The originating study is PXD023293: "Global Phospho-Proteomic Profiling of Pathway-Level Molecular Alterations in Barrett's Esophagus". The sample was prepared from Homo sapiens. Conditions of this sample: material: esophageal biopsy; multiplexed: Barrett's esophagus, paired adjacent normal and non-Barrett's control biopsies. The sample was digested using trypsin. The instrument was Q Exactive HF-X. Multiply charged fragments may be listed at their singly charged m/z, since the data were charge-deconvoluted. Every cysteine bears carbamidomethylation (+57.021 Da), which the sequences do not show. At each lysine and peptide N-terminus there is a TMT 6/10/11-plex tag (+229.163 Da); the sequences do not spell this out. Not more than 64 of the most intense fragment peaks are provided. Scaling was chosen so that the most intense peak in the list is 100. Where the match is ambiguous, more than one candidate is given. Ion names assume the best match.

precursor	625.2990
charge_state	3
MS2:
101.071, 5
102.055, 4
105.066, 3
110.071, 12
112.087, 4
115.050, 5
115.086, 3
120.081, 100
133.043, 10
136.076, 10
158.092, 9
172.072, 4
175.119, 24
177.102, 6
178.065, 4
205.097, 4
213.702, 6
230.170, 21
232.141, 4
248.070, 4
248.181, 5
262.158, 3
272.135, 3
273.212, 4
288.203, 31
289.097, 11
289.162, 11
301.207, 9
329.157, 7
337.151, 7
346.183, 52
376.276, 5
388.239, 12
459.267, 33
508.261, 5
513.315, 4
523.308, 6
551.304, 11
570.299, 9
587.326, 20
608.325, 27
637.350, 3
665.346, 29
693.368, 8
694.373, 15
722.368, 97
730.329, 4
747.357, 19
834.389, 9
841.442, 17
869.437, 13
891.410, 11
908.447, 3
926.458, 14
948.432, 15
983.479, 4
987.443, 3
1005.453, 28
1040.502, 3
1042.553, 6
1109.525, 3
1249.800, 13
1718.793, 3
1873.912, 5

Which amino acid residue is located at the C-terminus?
Arginine, written R.

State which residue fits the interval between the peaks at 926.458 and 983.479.
With a residue mass of 57.021, glycine (G) matches the gap of 57.021.

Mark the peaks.
175.119 [y1 +R]; 232.141 [y2 +G]; 289.162 [y3 +G]; 346.183 [y4 +G]; 459.267 [y5 +L]; 587.326 [y6 +Q]; 747.357 [y7 +C]; 834.389 [y8 +S]; 891.410 [y9 +G]; 948.432 [y10 +G]; 1005.453 [y11 +G]; 301.207 [b1 +A]; 388.239 [b2 +S]; 551.304 [b3 +Y]; 608.325 [b4 +G]; 665.346 [b5 +G]; 722.368 [b6 +G]; 869.437 [b7 +F]; 926.458 [b8 +G]; 983.479 [b9 +G]; 1040.502 [b10 +G]; 158.092 [y1-NH3]; 272.135 [y3-NH3]; 329.157 [y4-NH3]; 570.299 [y6-NH3]; 730.329 [y7-NH3]; 987.443 [y11-H2O]; 908.447 [b8-H2O]; 1109.525 [b11-H2O]; 273.212 [a1]; 523.308 [a3]; 637.350 [a5]; 694.373 [a6]; 841.442 [a7]; 115.050 [int GG]; 172.072 [int GGG]; 177.102 [int GF-CO]; 205.097 [int GF]; 248.070 [int SC]; 289.097 [int CQ]; 101.071 [Q immonium]; 112.087 [R-NH3 immonium]; 120.081 [F immonium]; 133.043 [C(cam) immonium]; 136.076 [Y immonium]; 230.170 [whole tag]

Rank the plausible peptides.
1. ASYGGGFGGGSCQLGGGR, probability 0.99

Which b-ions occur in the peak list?
b1, b2, b3, b4, b5, b6, b7, b8, b9 and b10.

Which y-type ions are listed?
y1, y2, y3, y4, y5, y6, y7, y8, y9, y10 and y11.